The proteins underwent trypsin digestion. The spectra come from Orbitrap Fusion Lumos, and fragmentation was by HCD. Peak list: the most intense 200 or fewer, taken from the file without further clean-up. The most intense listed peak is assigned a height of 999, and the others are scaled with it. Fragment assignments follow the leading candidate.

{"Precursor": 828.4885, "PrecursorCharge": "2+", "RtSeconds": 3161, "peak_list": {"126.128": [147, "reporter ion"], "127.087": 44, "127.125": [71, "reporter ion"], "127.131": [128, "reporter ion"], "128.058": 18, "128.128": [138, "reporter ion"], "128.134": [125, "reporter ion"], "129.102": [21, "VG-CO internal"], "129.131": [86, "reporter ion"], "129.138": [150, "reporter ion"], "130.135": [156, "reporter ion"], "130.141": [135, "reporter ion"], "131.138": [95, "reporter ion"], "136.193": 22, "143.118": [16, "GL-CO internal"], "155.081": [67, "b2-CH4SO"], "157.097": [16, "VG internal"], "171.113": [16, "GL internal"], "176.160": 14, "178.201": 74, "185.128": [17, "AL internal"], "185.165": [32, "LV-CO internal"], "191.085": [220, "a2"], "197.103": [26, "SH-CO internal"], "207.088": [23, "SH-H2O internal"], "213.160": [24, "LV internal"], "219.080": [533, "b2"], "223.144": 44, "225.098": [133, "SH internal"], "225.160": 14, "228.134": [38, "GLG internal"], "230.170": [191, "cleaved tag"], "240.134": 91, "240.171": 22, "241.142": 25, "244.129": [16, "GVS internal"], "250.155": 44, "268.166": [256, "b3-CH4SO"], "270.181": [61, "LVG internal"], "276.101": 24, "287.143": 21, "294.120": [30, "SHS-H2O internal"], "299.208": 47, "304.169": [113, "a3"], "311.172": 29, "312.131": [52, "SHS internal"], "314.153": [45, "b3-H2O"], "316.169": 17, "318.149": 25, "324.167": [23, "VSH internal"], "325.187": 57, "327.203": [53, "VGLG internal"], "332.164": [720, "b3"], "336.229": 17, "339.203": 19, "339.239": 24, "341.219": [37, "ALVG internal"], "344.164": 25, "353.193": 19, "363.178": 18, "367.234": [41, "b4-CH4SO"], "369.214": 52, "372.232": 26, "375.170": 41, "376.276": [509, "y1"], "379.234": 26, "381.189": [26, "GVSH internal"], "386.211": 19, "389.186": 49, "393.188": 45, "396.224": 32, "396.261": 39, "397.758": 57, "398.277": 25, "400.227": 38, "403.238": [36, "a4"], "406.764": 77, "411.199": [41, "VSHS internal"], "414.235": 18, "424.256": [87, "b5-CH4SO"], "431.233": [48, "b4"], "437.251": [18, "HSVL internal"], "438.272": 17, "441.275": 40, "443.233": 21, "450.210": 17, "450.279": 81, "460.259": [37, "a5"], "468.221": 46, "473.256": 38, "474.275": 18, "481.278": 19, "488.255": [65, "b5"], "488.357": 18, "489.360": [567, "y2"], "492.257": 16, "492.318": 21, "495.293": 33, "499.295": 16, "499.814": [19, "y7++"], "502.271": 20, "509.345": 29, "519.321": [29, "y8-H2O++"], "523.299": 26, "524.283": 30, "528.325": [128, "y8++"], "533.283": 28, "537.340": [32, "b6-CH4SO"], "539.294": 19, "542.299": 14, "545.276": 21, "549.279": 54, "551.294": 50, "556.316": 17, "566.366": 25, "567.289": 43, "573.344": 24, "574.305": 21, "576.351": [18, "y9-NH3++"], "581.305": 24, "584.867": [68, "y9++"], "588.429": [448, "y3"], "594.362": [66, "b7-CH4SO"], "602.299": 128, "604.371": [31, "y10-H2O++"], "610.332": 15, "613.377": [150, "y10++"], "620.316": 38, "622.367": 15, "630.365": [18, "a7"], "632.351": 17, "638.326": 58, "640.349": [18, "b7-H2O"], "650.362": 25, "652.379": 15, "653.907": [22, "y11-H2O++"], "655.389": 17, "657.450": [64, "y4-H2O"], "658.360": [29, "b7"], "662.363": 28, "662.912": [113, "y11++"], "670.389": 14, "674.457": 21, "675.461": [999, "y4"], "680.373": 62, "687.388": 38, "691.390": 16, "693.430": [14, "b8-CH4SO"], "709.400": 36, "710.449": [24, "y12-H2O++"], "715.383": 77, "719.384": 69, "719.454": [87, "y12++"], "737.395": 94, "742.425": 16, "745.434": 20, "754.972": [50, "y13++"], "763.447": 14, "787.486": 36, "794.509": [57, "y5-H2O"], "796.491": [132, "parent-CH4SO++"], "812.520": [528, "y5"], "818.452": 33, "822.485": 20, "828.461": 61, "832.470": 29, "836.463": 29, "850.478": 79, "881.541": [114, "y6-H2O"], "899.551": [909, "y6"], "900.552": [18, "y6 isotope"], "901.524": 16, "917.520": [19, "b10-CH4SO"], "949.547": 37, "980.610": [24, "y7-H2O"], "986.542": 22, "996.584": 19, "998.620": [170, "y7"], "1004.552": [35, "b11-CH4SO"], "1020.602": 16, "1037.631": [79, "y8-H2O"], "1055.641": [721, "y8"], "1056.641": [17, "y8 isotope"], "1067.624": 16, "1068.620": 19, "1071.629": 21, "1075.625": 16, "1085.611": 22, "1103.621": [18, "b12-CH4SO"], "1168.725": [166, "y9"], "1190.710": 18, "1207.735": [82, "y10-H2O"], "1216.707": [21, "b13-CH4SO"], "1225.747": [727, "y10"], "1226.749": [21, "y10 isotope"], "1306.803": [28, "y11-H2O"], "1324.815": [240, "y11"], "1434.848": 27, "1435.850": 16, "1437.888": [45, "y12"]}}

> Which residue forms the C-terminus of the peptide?
That is lysine (K).

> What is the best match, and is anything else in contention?
M[Oxidation]ALVGLGVSHSVLK[TMT6plex]
Reliability: almost certain

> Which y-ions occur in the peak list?
y1, y2, y3, y4, y5, y6, y7, y8, y9, y10, y11, y12 and y13.